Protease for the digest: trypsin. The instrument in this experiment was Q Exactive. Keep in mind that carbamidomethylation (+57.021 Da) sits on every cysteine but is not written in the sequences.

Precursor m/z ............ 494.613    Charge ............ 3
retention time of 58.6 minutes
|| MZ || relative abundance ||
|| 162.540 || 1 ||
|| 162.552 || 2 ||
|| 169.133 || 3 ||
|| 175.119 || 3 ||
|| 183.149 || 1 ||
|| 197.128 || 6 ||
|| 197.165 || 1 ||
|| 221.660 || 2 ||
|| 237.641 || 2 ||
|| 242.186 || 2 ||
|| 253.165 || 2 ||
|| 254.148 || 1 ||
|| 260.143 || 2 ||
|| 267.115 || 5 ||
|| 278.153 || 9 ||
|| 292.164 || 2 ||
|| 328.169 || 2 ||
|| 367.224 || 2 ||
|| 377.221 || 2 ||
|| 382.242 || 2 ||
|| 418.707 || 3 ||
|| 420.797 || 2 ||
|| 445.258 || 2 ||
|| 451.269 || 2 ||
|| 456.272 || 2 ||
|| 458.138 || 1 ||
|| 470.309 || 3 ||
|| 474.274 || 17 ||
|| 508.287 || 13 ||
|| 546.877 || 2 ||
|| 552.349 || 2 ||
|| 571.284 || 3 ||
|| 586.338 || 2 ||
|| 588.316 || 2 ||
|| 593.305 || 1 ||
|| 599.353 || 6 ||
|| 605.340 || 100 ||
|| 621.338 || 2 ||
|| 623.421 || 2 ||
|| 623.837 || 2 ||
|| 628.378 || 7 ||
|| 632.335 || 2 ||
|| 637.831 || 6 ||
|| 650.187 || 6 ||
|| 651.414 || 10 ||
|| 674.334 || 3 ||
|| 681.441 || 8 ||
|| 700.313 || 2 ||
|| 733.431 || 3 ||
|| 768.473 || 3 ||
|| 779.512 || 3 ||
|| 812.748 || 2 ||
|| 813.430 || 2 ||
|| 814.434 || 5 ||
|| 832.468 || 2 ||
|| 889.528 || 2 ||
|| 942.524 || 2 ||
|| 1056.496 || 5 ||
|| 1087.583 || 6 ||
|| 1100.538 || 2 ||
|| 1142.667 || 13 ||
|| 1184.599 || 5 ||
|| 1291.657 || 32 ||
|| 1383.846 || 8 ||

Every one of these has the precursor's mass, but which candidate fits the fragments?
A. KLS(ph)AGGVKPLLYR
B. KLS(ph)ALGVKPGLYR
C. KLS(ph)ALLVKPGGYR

(B)
b and y ions matched to peaks: 3 for A, 10 for B and 5 for C.

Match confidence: confident, 99%
What each peak is: 175.119: y(1), 451.269: y(3), 508.287: y(4), 605.340: y(5), 733.431: y(6), 367.224: y(6)^2, 889.528: y(8), 445.258: y(8)^2, 242.186: b(2), 593.305: b(5), 588.316: y(5)-NH3, 1142.667: y(11)-H3PO4, 628.378: y(12)-H3PO4^2, 382.242: b(4)-H3PO4, 552.349: b(6)-H3PO4, 651.414: b(7)-H3PO4, 779.512: b(8)-H3PO4